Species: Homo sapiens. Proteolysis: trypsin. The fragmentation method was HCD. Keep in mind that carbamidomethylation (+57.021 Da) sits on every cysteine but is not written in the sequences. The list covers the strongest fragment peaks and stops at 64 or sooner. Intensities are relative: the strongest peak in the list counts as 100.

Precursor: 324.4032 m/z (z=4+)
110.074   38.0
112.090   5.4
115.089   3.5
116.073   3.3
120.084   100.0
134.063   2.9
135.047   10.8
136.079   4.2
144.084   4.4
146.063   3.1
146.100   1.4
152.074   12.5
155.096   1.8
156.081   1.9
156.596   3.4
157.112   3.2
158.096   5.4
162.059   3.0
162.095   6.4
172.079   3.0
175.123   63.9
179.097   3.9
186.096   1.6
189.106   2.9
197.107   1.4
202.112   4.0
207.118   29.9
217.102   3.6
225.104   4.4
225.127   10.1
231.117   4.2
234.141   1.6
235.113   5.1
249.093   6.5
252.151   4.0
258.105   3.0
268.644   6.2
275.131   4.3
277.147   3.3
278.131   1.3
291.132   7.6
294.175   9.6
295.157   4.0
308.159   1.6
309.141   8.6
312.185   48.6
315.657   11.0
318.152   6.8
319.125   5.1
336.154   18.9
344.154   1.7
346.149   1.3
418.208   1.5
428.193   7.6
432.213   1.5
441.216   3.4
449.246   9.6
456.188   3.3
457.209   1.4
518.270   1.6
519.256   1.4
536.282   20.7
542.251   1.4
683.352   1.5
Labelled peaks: {"y3-NH3": 432.213, "b2-H2O": 231.117, "imm H": 110.074}
Match: FTFDTFSHHR (confidence 60%)